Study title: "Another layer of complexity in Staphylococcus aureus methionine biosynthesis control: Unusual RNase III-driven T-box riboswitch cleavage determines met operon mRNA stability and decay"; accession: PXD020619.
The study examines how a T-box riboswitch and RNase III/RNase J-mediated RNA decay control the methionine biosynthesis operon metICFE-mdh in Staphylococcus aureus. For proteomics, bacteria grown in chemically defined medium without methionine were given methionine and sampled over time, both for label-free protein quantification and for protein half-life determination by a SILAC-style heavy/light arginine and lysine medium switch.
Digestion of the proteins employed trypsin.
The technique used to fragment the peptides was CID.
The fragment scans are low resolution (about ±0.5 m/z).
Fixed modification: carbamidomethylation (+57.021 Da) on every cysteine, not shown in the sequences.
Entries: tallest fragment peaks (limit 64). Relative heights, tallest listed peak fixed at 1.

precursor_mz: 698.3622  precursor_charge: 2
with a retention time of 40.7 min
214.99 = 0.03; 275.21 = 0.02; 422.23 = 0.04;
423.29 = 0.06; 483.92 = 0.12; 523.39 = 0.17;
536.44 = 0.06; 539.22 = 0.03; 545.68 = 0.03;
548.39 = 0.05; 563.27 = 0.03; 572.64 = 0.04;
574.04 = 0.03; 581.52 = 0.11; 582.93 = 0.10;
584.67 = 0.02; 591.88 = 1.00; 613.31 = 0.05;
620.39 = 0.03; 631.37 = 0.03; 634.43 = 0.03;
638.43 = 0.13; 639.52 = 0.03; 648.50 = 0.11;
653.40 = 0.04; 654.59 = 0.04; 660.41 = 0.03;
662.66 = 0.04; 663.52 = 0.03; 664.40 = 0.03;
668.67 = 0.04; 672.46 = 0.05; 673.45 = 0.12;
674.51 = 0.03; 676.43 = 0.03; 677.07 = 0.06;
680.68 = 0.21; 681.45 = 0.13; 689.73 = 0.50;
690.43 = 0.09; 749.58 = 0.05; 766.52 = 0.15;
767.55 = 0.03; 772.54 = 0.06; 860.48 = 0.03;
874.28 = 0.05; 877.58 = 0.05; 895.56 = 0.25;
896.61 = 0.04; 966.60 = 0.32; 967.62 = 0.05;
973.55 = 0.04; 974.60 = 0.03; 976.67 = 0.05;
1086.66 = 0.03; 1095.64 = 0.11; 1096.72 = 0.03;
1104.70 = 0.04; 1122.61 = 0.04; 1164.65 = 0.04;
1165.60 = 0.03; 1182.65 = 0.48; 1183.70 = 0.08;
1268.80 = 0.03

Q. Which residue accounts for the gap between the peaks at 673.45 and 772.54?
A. The peaks are 99.09 apart, matching valine (V) with residue mass 99.07.

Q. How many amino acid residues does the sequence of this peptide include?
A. Length: 12 residues.

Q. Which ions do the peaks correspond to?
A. 423.29 = y3, 536.44 = y4, 673.45 = y5, 772.54 = y6, 976.67 = y8, 581.52 = y10++, 860.48 = b8, 973.55 = b9, 689.73 = prec-H2O++, 674.51 = y5 isotope, 974.60 = b9 isotope

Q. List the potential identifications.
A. AYANGFVHLHTR[Label:13C(6)15N(4)] - 0.99